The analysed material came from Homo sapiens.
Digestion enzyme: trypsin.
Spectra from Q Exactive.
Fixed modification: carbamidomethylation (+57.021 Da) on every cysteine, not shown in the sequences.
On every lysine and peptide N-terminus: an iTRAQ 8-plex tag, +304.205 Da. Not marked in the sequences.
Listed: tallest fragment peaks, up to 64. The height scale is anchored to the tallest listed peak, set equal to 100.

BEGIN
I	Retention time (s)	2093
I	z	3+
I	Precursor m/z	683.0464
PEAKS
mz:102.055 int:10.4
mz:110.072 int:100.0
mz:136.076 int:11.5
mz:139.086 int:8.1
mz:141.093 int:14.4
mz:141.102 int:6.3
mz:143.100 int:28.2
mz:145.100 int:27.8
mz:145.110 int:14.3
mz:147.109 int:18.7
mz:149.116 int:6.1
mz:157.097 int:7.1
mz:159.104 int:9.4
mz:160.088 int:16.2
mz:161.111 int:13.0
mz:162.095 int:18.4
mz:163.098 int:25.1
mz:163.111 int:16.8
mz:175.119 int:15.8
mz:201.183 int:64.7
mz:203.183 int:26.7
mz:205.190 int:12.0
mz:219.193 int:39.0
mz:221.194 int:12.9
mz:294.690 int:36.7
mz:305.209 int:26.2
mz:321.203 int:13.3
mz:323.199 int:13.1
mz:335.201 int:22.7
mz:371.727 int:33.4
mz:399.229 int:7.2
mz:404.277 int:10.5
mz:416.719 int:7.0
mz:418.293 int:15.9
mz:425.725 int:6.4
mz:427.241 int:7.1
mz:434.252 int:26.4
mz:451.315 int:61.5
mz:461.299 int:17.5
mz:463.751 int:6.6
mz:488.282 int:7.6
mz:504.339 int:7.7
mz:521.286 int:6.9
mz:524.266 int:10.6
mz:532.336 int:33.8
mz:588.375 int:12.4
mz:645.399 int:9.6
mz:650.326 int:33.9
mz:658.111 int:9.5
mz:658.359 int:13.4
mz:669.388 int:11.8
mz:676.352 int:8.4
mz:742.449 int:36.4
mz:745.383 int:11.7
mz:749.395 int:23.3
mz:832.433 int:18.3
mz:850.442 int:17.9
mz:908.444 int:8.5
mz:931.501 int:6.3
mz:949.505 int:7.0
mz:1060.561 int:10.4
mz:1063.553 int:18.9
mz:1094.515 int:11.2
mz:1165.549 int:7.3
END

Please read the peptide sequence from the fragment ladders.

A neutral mass of 2046.117 Da follows from the precursor at m/z 683.0464 with charge 3+.

Stepping through the y ions from the C-terminus, beginning from water plus a proton (19.018):
y1 451.315: +432.297 = K(+304.21)
y2 588.375: +137.060 = H
y3 645.399: +57.024 = G
y4 742.449: +97.050 = P
Whole peptide (MH+) minus the last y ion: 1304.68 = a gap (residues unknown)

b ladder (N-terminus first), start = proton (1.007):
b1 434.252: +433.245 = E with the terminal +304.21
b2 521.286: +87.034 = S
b3 650.326: +129.040 = E
b4 749.395: +99.069 = V
b5 850.442: +101.047 = T
b6 949.505: +99.063 = V
b? 1063.553: +114.048 = tentatively N, or G + G

Between the cleavages of b 1063.553 and y 742.449, by the precursor mass: 242.13 = a gap (could be E + L/I, in either order)

Reading, N- to C-terminus: ESEVTV[gap 114.048][gap 242.13]PGHK (unresolved stretches are given as masses).

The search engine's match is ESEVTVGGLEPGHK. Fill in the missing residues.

114.048 Da is GG, whose residues add up to 114.043.
242.13 Da is LE, whose residues add up to 242.127.
Its calculated mass is 2046.121 Da, and the precursor gives 2046.117.

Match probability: 0.99
Peak identities: 102.055 (imm. E) | 110.072 (imm. H) | 294.690 (y2²⁺) | 305.209 (intact tag) | 323.199 (y3²⁺) | 371.727 (y4²⁺) | 427.241 (y5-H2O²⁺) | 434.252 (b1) | 451.315 (y1) | 521.286 (b2) | 588.375 (y2) | 645.399 (y3) | 650.326 (b3) | 742.449 (y4) | 749.395 (b4) | 832.433 (b5-H2O) | 850.442 (b5) | 931.501 (b6-H2O) | 949.505 (b6) | 1063.553 (b8)